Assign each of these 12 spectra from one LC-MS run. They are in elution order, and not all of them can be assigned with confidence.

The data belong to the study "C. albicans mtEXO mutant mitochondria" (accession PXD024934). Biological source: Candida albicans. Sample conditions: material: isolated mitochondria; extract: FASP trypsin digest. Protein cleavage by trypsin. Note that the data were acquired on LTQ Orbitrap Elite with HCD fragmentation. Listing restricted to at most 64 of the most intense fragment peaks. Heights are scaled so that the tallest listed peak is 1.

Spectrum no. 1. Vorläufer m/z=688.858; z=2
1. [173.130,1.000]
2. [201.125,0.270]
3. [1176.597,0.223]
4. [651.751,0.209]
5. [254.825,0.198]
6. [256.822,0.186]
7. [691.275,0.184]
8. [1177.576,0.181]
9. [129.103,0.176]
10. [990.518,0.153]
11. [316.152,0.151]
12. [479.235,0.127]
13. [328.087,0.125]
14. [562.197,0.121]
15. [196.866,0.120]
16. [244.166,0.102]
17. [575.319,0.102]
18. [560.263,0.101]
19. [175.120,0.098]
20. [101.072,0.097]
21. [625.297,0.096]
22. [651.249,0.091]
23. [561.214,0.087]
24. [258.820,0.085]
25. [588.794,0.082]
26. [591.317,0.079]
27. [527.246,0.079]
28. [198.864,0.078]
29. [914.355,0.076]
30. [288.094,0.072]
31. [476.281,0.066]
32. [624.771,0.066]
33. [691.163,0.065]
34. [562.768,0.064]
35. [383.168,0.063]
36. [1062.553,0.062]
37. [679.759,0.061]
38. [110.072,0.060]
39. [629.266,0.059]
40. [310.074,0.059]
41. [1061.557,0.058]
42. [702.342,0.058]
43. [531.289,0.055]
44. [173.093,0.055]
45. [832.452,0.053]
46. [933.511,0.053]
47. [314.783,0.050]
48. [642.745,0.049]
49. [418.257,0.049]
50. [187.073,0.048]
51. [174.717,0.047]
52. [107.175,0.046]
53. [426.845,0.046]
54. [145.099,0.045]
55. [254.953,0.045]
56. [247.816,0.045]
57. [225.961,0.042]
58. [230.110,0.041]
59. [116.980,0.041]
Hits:
1. TVDAGTIQDSNKK (confidence 99%)
Mods: none; Residues whose order the peaks leave open: T1-V2, I7-Q8, S10-K13
Peak labels: imm(Q) = 101.072, y(1)-H2O = 129.103, a(2) = 173.130, b(2) = 201.125, b(3) = 316.152, y(4) = 476.281, b(6)-H2O = 527.246, y(10)^2 = 531.289, y(11)^2 = 588.794, y(5) = 591.317, y(6)-NH3 = 702.342, y(7) = 832.452, y(8) = 933.511, y(9) = 990.518, y(10) = 1061.557, y(10) M+1 = 1062.553, y(11) = 1176.597

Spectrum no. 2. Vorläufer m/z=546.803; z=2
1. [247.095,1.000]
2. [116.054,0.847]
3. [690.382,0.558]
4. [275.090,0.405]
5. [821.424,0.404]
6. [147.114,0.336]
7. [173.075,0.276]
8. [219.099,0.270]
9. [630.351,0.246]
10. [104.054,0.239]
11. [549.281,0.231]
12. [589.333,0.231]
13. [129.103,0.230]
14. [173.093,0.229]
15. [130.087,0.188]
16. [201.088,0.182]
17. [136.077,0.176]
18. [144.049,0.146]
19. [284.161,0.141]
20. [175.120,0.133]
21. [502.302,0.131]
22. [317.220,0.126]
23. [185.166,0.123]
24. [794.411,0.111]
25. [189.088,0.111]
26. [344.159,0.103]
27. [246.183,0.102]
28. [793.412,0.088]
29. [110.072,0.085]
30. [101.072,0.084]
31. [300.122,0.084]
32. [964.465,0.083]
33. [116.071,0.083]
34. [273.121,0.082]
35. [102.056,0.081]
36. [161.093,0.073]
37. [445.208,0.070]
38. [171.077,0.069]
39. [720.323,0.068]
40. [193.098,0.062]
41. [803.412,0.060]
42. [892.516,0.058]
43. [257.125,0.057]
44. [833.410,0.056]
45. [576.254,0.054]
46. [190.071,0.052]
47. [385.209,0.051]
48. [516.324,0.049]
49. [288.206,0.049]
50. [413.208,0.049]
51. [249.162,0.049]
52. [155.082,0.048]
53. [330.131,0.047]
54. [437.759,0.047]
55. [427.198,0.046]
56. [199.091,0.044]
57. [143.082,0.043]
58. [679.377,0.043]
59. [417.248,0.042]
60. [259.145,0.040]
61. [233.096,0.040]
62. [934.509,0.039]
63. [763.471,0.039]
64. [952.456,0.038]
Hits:
1. AEEFKDIIK (confidence 90%)
Mods: none; Residues whose order the peaks leave open: A1-E2, F4-D6
Peak labels: imm(E) = 102.056, y(1)-H2O = 129.103, y(1)-NH3 = 130.087, y(1) = 147.114, a(2) = 173.093, b(2) = 201.088, b(3) = 330.131, y(7)-H2O^2 = 437.759, b(6) = 720.323, y(6) = 763.471, b(7) = 833.410, y(7) = 892.516

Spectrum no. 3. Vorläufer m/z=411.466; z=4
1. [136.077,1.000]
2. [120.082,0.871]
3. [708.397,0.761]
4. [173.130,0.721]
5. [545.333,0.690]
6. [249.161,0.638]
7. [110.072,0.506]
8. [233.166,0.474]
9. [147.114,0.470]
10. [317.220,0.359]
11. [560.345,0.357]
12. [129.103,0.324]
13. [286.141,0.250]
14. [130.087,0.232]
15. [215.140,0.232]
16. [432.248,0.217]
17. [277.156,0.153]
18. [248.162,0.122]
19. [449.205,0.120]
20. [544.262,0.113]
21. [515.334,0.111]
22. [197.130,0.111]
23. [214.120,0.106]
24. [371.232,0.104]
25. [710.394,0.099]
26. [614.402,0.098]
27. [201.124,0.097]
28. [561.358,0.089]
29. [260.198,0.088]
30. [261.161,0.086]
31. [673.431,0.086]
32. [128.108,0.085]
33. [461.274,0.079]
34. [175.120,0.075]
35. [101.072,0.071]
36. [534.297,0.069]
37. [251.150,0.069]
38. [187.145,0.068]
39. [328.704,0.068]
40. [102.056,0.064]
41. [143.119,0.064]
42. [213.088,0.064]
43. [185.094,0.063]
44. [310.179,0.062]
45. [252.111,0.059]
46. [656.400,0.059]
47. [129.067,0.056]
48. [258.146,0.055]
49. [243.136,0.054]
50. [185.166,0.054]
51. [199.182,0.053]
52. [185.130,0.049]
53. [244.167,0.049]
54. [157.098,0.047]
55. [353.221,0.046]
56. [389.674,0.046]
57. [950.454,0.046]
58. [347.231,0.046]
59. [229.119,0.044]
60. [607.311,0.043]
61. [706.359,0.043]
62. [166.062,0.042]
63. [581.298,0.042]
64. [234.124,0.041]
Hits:
1. SIEIIHNFNHQYK (confidence 90%)
Mods: none; Residues whose order the peaks leave open: S1-I2, E3-I5, N7-Q11
Peak labels: imm(Q) = 101.072, imm(E) = 102.056, imm(H) = 110.072, imm(F) = 120.082, y(1)-H2O = 129.103, y(1)-NH3 = 130.087, imm(Y) = 136.077, y(1) = 147.114, a(2) = 173.130, b(2) = 201.124, y(2) = 310.179, y(8)^2 = 544.262, y(7) = 950.454

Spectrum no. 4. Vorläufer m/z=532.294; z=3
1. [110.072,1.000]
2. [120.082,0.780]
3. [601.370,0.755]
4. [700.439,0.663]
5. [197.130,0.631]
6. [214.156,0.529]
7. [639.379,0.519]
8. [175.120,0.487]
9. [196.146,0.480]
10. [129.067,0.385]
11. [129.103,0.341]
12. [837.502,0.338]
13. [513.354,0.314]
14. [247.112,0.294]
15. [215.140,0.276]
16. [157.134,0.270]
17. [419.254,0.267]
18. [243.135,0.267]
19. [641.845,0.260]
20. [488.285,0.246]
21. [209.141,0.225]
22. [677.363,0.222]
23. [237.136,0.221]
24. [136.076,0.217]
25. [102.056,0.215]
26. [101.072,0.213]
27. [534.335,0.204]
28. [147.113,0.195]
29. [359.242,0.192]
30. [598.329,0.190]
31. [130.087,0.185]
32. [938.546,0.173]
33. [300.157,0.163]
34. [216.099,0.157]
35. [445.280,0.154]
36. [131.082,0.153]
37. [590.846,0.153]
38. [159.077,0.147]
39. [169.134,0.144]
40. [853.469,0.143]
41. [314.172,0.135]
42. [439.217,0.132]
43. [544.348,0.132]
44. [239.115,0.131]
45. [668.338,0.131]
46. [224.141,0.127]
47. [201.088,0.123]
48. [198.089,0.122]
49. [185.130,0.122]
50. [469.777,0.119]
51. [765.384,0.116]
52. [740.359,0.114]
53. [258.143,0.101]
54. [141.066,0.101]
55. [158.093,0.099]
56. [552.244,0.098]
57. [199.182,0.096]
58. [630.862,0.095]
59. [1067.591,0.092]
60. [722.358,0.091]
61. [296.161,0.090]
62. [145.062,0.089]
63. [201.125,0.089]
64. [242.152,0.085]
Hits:
1. QIASGAETHVIEALR (confidence 99%)
Mods: none; Residues whose order the peaks leave open: Q1-I2, G5-A6, A13-L14
Peak labels: a(1) = 101.072, imm(E) = 102.056, imm(H) = 110.072, int. GA = 129.067, int. AS-CO = 131.082, int. AS-H2O = 141.066, int. SG = 145.062, int. IA-CO = 157.134, y(1)-NH3 = 158.093, int. AS = 159.077, y(1) = 175.120, int. IA = 185.130, int. ASG-H2O = 198.089, int. AE = 201.088, int. HV-CO = 209.141, a(2) = 214.156, int. IE-CO = 215.140, int. ASG = 216.099, b(2)-H2O = 224.141, int. HV = 237.136, int. TH = 239.115, b(2) = 242.152, int. IE = 243.135, b(3)-NH3 = 296.161, int. IEA = 314.172, y(3) = 359.242, y(7)^2 = 419.254, b(9)-H2O^2 = 439.217, y(8)^2 = 469.777, y(4) = 488.285, y(11)^2 = 598.329, y(5) = 601.370, y(12)^2 = 641.845, y(13)^2 = 677.363, y(6) = 700.439, b(8)-H2O = 740.359, y(7) = 837.502, y(8) = 938.546, y(9) = 1067.591

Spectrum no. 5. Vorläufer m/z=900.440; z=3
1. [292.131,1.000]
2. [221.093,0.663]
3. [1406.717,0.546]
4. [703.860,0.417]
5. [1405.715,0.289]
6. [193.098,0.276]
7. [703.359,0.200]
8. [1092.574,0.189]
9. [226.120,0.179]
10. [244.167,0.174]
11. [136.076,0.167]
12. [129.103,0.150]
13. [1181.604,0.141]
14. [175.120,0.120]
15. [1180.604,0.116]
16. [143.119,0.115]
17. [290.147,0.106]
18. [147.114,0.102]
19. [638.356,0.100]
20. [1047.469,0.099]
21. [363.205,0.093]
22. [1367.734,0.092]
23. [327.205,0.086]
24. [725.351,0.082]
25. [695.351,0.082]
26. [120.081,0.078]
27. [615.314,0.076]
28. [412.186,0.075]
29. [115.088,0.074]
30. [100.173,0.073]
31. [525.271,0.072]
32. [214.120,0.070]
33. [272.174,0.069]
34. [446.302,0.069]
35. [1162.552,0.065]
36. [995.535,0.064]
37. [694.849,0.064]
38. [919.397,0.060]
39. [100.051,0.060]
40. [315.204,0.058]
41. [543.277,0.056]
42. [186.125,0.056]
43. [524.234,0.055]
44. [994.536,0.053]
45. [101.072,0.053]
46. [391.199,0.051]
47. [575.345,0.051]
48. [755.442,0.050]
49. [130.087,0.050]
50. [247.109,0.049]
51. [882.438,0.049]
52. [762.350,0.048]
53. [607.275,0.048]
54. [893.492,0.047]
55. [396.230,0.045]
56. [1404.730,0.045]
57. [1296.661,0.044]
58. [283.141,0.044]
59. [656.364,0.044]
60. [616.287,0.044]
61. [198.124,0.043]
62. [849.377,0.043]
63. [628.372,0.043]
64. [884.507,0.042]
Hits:
1. KHGHNETDQPSFTQPLMYQEIAK (confidence 90%)
Mods: none; Residues whose order the peaks leave open: K1-D8, P10-S11, F12-Q14, M17-A22
Peak labels: imm(Q) = 101.072, imm(F) = 120.081, y(1)-H2O = 129.103, y(1)-NH3 = 130.087, imm(Y) = 136.076, y(1) = 147.114, b(9)^2 = 524.234, b(11)-H2O^2 = 607.275, b(11)^2 = 616.287, y(7) = 882.438, b(8) = 919.397, y(8) = 995.535, b(9) = 1047.469, y(9) = 1092.574

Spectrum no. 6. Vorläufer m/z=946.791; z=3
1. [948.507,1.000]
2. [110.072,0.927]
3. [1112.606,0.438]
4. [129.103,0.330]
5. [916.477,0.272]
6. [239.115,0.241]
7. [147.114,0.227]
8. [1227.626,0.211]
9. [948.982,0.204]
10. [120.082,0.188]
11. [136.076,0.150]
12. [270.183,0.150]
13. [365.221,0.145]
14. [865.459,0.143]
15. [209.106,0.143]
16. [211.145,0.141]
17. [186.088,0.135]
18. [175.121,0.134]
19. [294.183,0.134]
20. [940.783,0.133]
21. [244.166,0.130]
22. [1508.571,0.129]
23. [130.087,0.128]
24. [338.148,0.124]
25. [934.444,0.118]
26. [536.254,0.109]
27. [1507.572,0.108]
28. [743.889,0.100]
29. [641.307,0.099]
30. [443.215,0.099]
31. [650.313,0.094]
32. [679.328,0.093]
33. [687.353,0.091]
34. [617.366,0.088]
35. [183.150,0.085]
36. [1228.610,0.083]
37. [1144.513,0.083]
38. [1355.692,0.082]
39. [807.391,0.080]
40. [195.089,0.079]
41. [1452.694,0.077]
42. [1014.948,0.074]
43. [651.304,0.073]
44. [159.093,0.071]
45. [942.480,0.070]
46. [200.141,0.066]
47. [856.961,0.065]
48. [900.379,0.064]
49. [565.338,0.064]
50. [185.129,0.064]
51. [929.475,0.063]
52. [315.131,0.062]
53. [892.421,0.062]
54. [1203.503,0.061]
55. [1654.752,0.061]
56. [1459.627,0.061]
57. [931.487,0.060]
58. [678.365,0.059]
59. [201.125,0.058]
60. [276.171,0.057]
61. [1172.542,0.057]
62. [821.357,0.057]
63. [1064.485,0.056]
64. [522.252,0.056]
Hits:
1. HTESGATHLHLDSPNDSNNVFSIAFK (confidence 90%)
Mods: none; Residues whose order the peaks leave open: H1-T2, E3-H8, L11-D12, S13-F21, S22-I23
Peak labels: imm(H) = 110.072, imm(F) = 120.082, y(1)-H2O = 129.103, y(1)-NH3 = 130.087, y(1) = 147.114, b(2) = 239.115, y(2)-H2O = 276.171, y(2) = 294.183, y(3) = 365.221, b(10)^2 = 536.254, y(5) = 565.338, b(12)-H2O^2 = 641.307, b(12)^2 = 650.313, b(8) = 821.357, b(9) = 934.444, prec-H2O^3 = 940.783

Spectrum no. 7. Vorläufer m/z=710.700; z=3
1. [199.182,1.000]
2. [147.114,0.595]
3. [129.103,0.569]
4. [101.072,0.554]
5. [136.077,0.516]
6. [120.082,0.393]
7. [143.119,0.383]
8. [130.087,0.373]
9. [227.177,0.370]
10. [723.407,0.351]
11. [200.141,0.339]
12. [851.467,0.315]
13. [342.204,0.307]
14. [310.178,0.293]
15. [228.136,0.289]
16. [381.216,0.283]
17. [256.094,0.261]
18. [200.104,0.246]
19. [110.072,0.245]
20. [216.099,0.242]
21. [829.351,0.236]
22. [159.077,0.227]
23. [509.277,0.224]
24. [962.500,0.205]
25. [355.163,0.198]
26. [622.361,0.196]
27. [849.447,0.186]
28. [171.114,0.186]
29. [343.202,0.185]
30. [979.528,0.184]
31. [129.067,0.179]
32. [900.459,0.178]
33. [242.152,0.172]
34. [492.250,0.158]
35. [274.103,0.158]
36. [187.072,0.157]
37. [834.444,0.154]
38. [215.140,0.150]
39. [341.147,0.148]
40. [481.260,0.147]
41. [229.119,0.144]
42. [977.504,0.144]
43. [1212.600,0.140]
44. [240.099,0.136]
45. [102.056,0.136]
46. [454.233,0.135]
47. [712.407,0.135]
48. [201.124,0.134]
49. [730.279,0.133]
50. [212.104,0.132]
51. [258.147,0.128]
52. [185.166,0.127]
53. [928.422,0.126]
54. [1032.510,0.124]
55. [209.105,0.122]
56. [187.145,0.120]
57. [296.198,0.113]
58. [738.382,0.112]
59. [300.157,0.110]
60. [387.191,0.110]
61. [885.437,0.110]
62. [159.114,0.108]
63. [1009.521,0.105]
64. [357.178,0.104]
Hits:
1. QGLENINQLGYPHWSFVK (confidence 60%)
2. ISLKSGHGDNSNTMANLDKK (confidence 10%)
Different peptides fit this precursor.
Peak labels (top candidate): a(1) = 101.072, imm(E) = 102.056, imm(H) = 110.072, imm(F) = 120.082, y(1)-H2O = 129.103, y(1)-NH3 = 130.087, imm(Y) = 136.077, y(1) = 147.114, int. GLE = 300.157, int. LEN = 357.178, y(12)^2 = 738.382, y(7) = 900.459, b(11)-H2O = 1212.600
Probable second peptide in the scan: LLDASVVGQEHYDVATGVQQTLQAYK, charge 4, m/z 709.12; its peaks: b(2) = 227.177, y(2) = 310.178, b(3) = 342.204, y(3) = 381.216, y(5) = 622.361, y(6) = 723.407, y(7) = 851.467, y(8) = 979.528

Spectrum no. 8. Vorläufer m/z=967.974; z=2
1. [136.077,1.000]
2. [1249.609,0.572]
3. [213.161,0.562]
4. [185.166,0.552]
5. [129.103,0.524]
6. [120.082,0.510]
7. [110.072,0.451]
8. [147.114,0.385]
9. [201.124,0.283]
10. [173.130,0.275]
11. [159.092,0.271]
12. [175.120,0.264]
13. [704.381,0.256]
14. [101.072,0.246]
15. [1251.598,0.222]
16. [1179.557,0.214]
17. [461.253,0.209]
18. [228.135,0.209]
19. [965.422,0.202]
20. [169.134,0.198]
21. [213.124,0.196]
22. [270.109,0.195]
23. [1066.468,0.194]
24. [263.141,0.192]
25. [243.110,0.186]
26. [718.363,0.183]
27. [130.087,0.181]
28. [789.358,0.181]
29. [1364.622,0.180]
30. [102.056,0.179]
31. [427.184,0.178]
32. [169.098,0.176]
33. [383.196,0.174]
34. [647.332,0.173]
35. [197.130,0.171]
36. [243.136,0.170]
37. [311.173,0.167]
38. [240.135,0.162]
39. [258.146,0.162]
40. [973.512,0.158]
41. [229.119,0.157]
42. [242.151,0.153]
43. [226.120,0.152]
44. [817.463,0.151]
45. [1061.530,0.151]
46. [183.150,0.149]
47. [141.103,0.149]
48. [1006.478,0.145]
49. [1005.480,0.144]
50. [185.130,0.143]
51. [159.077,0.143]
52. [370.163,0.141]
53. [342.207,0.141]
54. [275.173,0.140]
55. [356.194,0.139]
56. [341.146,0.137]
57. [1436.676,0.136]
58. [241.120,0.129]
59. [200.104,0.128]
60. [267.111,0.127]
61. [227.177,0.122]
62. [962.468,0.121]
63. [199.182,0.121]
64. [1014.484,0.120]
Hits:
1. VLESAADPFATDAWWQK (confidence 99%)
Mods: none; Residues whose order the peaks leave open: V1-L2, S4-A6, P8-F9, A10-D12
Peak labels: imm(Q) = 101.072, imm(E) = 102.056, imm(F) = 120.082, y(1)-H2O = 129.103, y(1)-NH3 = 130.087, y(1) = 147.114, imm(W) = 159.092, a(2) = 185.166, b(2) = 213.161, y(2)-NH3 = 258.146, y(2) = 275.173, b(3) = 342.207, y(3) = 461.253, y(4) = 647.332, y(5) = 718.363, y(8) = 1005.480, y(8) M+1 = 1006.478, y(10) = 1249.609, y(11) = 1364.622

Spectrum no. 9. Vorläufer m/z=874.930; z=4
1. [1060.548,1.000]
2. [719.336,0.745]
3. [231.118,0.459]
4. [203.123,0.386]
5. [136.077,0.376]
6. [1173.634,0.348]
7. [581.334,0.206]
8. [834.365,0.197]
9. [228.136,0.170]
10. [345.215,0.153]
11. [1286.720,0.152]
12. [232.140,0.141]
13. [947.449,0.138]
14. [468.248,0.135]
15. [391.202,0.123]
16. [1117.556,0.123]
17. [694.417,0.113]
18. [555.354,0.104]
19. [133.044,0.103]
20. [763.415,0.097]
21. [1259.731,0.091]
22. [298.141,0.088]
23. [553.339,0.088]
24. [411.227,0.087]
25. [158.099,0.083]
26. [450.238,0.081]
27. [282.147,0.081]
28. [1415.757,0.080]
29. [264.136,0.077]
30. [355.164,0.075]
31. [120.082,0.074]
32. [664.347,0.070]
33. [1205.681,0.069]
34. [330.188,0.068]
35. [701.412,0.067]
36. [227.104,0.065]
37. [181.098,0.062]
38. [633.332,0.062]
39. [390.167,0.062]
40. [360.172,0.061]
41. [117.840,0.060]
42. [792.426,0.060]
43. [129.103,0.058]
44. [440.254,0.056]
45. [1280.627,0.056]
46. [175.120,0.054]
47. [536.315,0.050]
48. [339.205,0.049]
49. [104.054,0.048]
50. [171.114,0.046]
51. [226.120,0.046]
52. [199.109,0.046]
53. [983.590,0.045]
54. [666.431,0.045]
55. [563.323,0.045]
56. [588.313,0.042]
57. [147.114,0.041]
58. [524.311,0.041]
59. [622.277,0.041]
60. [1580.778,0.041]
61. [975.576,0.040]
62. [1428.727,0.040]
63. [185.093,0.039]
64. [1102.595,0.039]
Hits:
1. MVVPSSGVHVVLPEYYC[+57.0215]PTTYGLLDPSTSDGR (confidence 90%)
Mods: carbamidomethylation on C17; Residues whose order the peaks leave open: M1-V2, P4-L12, P13-T20, G22-L23, S27-D30
Peak labels: imm(M) = 104.054, imm(C(cam)) = 133.044, imm(Y) = 136.077, int. GL = 171.114, y(1) = 175.120, int. PT-H2O = 181.098, int. PS = 185.093, int. PT = 199.109, a(2) = 203.123, int. PE = 227.104, b(2) = 231.118, y(2) = 232.140, b(3) = 330.188, y(7)^2 = 360.172, int. PEY = 390.167, y(6) = 622.277, int. PTTYGL = 633.332, y(7) = 719.336, y(8) = 834.365, y(9) = 947.449, y(11) = 1117.556, b(12) = 1205.681, y(12) = 1280.627
Probable second peptide in the scan: INYVYIDTLVPIPTK, charge 2, m/z 875.00; its peaks: y(1) = 147.114, b(2) = 228.136, y(3) = 345.215, b(3) = 391.202, y(5) = 555.354, y(9) = 983.590, y(11) = 1259.731

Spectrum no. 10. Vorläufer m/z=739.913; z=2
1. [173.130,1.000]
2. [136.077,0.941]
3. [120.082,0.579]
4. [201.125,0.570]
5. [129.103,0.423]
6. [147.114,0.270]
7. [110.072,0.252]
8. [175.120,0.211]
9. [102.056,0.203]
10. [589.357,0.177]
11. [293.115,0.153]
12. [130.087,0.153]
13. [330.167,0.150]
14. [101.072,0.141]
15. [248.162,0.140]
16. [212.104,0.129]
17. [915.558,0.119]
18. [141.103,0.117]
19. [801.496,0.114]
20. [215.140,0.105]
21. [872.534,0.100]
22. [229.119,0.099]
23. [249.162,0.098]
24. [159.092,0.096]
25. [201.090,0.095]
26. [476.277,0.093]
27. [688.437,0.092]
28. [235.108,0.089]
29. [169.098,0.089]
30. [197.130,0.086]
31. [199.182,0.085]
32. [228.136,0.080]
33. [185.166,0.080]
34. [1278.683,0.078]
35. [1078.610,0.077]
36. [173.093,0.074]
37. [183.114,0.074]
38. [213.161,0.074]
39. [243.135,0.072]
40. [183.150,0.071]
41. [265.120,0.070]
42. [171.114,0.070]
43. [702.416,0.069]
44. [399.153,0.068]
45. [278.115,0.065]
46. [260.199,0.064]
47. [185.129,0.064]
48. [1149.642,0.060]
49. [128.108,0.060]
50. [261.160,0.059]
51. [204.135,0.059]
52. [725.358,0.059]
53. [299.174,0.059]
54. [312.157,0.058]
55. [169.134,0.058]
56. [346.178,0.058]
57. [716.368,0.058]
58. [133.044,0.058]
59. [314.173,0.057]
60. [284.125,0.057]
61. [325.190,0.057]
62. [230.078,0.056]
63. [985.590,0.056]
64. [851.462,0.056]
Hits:
1. SLEAYNLVLDITK (confidence 99%)
Mods: none; Residues whose order the peaks leave open: S1-L2, D10-I11
Peak labels: imm(E) = 102.056, y(1)-H2O = 129.103, y(1)-NH3 = 130.087, imm(Y) = 136.077, y(1) = 147.114, int. EA-CO = 173.093, a(2) = 173.130, b(2)-H2O = 183.114, int. LV-CO = 185.166, int. IT-H2O = 197.130, int. EA = 201.090, b(2) = 201.125, int. LV = 213.161, int. IT = 215.140, int. NL = 228.136, int. LD = 229.119, int. AY = 235.108, int. LE = 243.135, y(2) = 248.162, int. YN = 278.115, b(3)-H2O = 312.157, int. LEA = 314.173, b(3) = 330.167, y(4) = 476.277, y(5) = 589.357, y(6) = 688.437, y(7) = 801.496, y(8) = 915.558, y(9) = 1078.610, y(10) = 1149.642, y(11) = 1278.683

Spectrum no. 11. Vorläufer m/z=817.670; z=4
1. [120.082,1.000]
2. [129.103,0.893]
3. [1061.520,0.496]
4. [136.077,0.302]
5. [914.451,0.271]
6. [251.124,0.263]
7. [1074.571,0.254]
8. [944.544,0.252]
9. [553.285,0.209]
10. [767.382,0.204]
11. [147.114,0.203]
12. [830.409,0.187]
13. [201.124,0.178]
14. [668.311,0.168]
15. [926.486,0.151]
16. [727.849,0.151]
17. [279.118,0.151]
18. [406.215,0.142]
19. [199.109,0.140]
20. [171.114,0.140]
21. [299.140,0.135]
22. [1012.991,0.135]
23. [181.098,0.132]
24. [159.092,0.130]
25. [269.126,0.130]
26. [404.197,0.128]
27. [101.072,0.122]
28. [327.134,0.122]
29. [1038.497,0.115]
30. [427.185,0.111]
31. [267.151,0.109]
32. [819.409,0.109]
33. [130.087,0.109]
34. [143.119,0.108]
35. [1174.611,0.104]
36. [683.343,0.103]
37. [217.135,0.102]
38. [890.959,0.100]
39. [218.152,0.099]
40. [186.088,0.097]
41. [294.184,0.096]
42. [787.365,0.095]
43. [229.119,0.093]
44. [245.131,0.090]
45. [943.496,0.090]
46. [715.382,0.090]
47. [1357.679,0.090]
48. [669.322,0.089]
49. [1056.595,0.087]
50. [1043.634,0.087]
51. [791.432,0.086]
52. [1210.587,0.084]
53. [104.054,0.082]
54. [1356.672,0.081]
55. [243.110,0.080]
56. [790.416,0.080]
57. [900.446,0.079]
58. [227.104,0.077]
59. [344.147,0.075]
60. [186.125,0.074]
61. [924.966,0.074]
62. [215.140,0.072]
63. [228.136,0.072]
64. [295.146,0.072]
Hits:
1. DIKPDNFLIGKPDTPEANQIFFVDFGMAK (confidence 99%)
Mods: none; Residues whose order the peaks leave open: D1-I2, K3-N6, I9-E16, N18-Q19, G26-M27
Peak labels: imm(Q) = 101.072, imm(M) = 104.054, imm(F) = 120.082, y(1)-H2O = 129.103, y(1)-NH3 = 130.087, int. IG-CO = 143.119, y(1) = 147.114, int. IG = 171.114, int. TP-H2O = 181.098, int. AN = 186.088, int. GK = 186.125, int. TP = 199.109, a(2) = 201.124, y(2) = 218.152, int. PE = 227.104, b(2) = 229.119, int. NQ = 243.110, int. FF-CO = 267.151, int. FF = 295.146, int. PDN = 327.134, y(4) = 406.215, y(5) = 553.285, y(6) = 668.311, b(6) = 683.343, y(7) = 767.382, b(7) = 830.409, b(16)^2 = 890.959, y(8) = 914.451, b(17)^2 = 926.486, b(8) = 943.496, y(9) = 1061.520, y(10) = 1174.611

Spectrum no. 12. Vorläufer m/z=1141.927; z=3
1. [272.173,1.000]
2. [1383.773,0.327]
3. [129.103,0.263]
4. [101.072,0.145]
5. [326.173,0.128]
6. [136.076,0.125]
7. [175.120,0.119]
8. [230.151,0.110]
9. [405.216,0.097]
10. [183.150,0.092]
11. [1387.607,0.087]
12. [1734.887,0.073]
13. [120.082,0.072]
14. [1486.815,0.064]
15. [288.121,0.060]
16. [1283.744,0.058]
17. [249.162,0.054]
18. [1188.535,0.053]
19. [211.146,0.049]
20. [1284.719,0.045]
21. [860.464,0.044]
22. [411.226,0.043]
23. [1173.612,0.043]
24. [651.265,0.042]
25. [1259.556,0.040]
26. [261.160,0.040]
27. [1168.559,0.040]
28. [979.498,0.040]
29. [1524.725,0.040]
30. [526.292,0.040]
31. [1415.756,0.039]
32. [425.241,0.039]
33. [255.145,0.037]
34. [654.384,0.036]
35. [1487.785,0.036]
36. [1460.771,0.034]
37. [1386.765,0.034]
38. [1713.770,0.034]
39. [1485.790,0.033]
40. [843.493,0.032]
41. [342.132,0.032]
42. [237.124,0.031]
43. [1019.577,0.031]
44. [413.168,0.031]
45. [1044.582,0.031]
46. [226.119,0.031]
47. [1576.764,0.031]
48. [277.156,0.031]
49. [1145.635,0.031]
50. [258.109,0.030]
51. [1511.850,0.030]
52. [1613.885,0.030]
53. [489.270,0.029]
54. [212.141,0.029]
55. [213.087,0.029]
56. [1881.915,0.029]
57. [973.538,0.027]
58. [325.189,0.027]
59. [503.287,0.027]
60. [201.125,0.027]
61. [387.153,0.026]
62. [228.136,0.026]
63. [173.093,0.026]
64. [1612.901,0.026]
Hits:
1. YTQEEFDKFAQPIDVTKPIEAIFVLNDPR (confidence 90%)
Mods: none; Residues whose order the peaks leave open: Y1-E5, F6-F9, P12-V15, P18-I19, F23-D27
Peak labels: imm(Q) = 101.072, imm(F) = 120.082, imm(Y) = 136.076, y(1) = 175.120, int. PI-CO = 183.150, int. VT = 201.125, int. PI = 211.146, int. TK-H2O = 212.141, int. DP = 213.087, int. QP = 226.119, int. LN = 228.136, int. TK = 230.151, a(2) = 237.124, y(2)-NH3 = 255.145, int. QE = 258.109, int. IF = 261.160, y(2) = 272.173, int. PID = 326.173, int. QEE = 387.153, int. PIEA = 411.226, int. PIDV = 425.241, b(5) = 651.265, int. PIDVTK = 654.384, y(7) = 860.464, y(8) = 973.538, y(9) = 1044.582, y(10) = 1173.612, b(9) = 1188.535, b(10) = 1259.556, y(12) = 1383.773, b(11) = 1387.607, y(13) = 1511.850, b(27)^2 = 1576.764, y(14) = 1612.901